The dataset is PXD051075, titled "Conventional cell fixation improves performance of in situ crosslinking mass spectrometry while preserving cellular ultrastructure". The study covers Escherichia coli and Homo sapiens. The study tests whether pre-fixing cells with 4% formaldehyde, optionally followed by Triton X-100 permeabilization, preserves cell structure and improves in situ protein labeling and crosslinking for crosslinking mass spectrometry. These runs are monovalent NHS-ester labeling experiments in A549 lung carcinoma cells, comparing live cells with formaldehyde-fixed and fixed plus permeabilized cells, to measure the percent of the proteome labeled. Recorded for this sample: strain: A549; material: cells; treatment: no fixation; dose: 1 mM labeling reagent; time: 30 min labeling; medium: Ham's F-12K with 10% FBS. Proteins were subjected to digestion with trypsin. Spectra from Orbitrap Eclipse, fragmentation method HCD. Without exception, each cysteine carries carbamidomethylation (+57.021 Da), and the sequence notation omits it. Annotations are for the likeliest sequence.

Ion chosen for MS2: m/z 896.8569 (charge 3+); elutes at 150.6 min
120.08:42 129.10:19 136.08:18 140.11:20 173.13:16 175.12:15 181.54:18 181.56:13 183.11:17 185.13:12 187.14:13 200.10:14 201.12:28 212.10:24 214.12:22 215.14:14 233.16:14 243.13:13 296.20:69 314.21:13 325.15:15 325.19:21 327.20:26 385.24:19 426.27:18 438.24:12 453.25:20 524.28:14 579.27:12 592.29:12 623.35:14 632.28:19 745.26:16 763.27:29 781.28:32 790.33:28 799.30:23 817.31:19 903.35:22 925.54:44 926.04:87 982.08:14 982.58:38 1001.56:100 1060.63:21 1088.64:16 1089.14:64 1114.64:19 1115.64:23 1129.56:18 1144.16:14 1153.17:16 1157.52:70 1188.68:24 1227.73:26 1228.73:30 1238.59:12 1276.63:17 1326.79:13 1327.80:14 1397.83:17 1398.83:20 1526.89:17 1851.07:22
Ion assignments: y5 at 592.29; y8 +PK[+56.0262]K at 1001.56; y9 +L at 1114.64; y10 +L at 1227.73; y11 +V at 1326.79; y12 +A at 1397.83; y16++ at 925.54; y17++ +L at 982.08; y20++ +GGV at 1088.64; b2 +VT at 201.12; b3 +I at 314.21; b4 +A at 385.24; y1-H2O at 129.10; y21-NH3++ at 1144.16; b2-H2O at 183.11; b3-H2O at 296.20; a2 at 173.13; int. GGV at 214.12; int. LPN at 325.19; int. GGVL at 327.20; int. PNIQ at 453.25; int. PNIQA at 524.28; int. PNIQAV at 623.35; y16++ isotope at 926.04; y9 isotope at 1115.64; y10 isotope at 1228.73; y11 isotope at 1327.80; y12 isotope at 1398.83
Candidate sequences:
#1 VTIAQGGVLPNIQAVLLPK[+56.0262]KTESQK [50%]
#2 VTIAQGGVLPNIQAVLLPKK[+56.0262]TESQK [35%]
Same sequence; the site is what is uncertain.
Protein: Histone H2A.J (H2AJ, Q9BTM1); Species: Homo sapiens; Neutral mass: 2687.549 Da